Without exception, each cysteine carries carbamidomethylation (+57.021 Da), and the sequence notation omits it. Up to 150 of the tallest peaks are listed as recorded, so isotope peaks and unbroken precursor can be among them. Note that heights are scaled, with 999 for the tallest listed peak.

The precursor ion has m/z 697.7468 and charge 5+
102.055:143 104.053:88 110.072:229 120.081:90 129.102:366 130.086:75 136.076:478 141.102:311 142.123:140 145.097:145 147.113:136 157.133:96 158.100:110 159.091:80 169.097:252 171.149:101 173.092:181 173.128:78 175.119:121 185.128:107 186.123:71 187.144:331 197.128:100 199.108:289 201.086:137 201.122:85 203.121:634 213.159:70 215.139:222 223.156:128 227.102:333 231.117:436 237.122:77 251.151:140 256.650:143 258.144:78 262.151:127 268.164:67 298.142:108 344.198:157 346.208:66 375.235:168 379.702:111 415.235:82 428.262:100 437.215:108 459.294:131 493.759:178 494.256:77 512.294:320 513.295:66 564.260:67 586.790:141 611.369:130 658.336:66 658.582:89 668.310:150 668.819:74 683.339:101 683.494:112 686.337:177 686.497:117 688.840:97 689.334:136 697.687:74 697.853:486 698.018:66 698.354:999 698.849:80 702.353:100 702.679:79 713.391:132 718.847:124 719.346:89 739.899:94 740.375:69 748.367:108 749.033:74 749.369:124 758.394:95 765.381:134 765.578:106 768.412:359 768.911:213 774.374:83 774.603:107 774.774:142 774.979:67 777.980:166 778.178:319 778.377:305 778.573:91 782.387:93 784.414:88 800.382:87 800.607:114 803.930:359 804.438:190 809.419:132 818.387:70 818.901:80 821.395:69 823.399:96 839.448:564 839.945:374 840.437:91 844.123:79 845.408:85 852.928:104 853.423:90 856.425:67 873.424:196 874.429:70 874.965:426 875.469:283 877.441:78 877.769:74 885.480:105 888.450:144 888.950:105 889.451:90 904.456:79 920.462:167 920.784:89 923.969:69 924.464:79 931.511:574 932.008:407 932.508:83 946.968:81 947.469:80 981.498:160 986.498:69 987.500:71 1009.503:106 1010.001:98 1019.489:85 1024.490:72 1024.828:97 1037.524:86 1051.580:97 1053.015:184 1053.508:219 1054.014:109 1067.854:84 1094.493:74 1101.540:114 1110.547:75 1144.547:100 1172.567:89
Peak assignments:
129.102  y1-H2O
187.144  a2
110.072  imm H
215.139  b2
1053.508  y20^2 iso1
1053.015  y20^2
888.450  y16^2
102.055  imm E
147.113  y1
809.419  y14^2
1054.014  y20^2 iso2
748.367  y6
1009.503  y19^2
888.950  y16^2 iso1
852.928  y15^2
197.128  b2-H2O
702.353  y20^3
1010.001  y19^2 iso1
853.423  y15^2 iso1
889.451  y16^2 iso2
1019.489  y9
159.091  imm W
904.456  y8
924.464  y17^2 iso1
258.144  y2-H2O
130.086  y1-NH3
923.969  y17^2
268.164  b3-H2O
Likeliest peptide: ITAEEAISHEWISGNAASDKNIKDGVCAQIEK (confidence 90%)
Elemental formula: C148H238N42O53S
Backbone bonds with an ion: 11 of 31
Protein match: CaM kinase-like vesicle-associated protein (Camkv, Q3UHL1)
Protein positions: 275-306
Stretches of unproven order: I1-T2, A3-I12, G14-N15, D19-K23, G25-V26, C27-E31
Likely interfering peptide: APEPNNHTEYASIETGKVPRPEDTLTYADLDM[Oxidation]VHLSR (6+), giving b2 169.097, y1 175.119, y2 262.151, b3 298.142, y3 375.235, y4 512.294, y6 758.394, y7 873.424, y9 1101.540, y10 1172.567

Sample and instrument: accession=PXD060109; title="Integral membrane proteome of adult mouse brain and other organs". Origin (species): Mus musculus. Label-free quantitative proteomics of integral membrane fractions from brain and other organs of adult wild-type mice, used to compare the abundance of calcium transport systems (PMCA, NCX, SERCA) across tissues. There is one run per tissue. Conditions of this sample: genotype: wild type; material: forebrain; extract: integral membrane fraction (carbonate-extracted); time: adult. Digest: trypsin.